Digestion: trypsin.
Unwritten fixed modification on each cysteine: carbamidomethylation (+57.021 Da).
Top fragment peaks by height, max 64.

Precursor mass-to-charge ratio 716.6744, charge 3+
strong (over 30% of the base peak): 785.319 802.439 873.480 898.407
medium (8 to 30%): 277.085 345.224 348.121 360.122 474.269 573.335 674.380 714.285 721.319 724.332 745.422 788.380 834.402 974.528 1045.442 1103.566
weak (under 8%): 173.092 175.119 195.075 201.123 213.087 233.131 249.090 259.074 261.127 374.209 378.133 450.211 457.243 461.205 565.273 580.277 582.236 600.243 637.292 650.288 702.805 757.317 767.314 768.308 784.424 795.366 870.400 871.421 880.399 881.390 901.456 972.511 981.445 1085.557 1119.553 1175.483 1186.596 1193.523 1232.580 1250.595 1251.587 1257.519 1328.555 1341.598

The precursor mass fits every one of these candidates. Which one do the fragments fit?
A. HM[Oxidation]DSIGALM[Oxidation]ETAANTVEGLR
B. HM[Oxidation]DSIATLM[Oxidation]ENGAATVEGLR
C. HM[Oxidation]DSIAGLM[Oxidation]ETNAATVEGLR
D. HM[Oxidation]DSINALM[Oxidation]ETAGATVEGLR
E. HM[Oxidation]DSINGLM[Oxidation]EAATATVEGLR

Selected: D, HM[Oxidation]DSINALM[Oxidation]ETAGATVEGLR.

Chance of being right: 99%
Annotation:
ion	m/z
internal TA	173.092
y1	175.119
internal SI	201.123
internal LM[Oxidation]-CO	233.131
internal M[Oxidation]E-CO	249.090
internal M[Oxidation]E-H2O	259.074
internal LM[Oxidation]	261.127
internal M[Oxidation]E	277.085
y3	345.224
internal M[Oxidation]ET-H2O	360.122
internal M[Oxidation]ET	378.133
y4-NH3	457.243
internal ALM[Oxidation]E	461.205
y4	474.269
y5	573.335
b5-H2O	582.236
b5	600.243
b6-CH4SO	650.288
y6	674.380
b6	714.285
y7	745.422
b7-H2O	767.314
y8-H2O	784.424
b7	785.319
y8	802.439
y9	873.480
b8-H2O	880.399
b8-NH3	881.390
b8	898.407
y10	974.528
b9-CH4SO	981.445
b9	1045.442
y11-H2O	1085.557
y11	1103.566
y12-CH4SO	1186.596
y12-H2O	1232.580
y12	1250.595
b11-H2O	1257.519
b12-H2O	1328.555